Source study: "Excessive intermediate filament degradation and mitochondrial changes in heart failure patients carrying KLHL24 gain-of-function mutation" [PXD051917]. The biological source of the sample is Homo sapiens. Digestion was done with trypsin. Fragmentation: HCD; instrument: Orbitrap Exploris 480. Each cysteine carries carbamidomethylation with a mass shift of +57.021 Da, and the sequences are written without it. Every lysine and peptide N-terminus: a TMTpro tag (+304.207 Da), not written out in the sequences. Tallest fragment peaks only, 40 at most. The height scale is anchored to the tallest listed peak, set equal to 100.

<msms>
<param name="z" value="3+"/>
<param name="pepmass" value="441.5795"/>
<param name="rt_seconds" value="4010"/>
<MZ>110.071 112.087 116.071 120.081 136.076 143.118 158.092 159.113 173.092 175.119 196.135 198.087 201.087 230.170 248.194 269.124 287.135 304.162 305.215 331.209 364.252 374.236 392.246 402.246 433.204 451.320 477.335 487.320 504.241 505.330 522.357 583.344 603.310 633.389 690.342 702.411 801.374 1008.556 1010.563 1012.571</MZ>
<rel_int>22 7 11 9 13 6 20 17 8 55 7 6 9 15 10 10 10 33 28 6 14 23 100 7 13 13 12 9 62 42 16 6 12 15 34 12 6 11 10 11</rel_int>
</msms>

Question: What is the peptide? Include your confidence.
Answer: SLQSVAEER (secure)

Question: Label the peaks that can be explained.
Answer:
- y1, 175.119
- y2, 304.162
- y3, 433.204
- y4, 504.241
- y5, 603.310
- y6, 690.342
- b1, 392.246
- b2, 505.330
- b3, 633.389
- y1-NH3, 158.092
- y2-NH3, 287.135
- y7-NH3, 801.374
- b2-H2O, 487.320
- b4-H2O, 702.411
- a1, 364.252
- a2, 477.335
- int(AE-CO), 173.092
- int(AE), 201.087
- imm R-NH3, 112.087
- tag ion, 305.215